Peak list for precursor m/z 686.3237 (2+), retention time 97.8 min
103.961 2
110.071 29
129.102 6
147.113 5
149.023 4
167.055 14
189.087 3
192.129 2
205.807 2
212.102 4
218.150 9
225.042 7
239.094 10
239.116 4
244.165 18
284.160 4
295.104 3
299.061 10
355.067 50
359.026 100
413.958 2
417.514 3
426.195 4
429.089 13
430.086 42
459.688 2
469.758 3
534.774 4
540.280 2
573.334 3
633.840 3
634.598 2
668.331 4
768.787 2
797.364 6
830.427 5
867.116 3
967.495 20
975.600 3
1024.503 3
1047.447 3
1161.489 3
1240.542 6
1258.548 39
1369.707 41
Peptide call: IPNNENDTETPK [0.90]
Chemical formula: C56H90N16O24
Monoisotopic mass: 1370.6314 Da
Cleavages seen: 5 of 11
Neutral mass: 1370.633 Da
Residues whose order the peaks leave open: N4-T10
Fragment ions: y(1)-H2O 129.102, y(1) 147.113, y(2) 244.165, y(9) 1047.447, y(10) 1161.489, y(11)-H2O 1240.542, y(11) 1258.548

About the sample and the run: Sample details: organism: Helicobacter pylori. The peptides come from proteins digested with trypsin.